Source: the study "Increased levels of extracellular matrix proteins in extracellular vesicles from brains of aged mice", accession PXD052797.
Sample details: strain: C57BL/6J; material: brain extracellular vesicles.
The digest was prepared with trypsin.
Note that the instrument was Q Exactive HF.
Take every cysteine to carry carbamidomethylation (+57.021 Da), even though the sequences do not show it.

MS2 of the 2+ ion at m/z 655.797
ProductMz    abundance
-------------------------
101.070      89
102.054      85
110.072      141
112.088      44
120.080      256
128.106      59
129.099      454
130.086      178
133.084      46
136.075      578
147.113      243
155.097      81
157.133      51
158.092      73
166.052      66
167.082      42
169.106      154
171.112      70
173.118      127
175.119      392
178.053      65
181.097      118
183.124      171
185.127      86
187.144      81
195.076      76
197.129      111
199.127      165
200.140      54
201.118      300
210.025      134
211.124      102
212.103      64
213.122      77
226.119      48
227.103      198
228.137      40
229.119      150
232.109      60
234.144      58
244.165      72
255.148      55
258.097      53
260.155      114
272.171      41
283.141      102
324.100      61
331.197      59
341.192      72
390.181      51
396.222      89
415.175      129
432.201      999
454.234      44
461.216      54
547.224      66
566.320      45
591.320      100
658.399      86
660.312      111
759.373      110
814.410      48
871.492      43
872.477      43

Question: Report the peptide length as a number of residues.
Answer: Length: 10 residues.

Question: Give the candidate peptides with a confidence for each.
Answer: IDYCVLDPCR, very strong

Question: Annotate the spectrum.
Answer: 432.201 [y3] | 136.075 [immonium Y] | 175.119 [y1] | 229.119 [b2] | 415.175 [y3-NH3] | 660.312 [y5] | 759.373 [y6] | 158.092 [y1-NH3] | 547.224 [y4] | 112.088 [immonium R-NH3]

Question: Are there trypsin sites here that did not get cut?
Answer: The peptide contains none.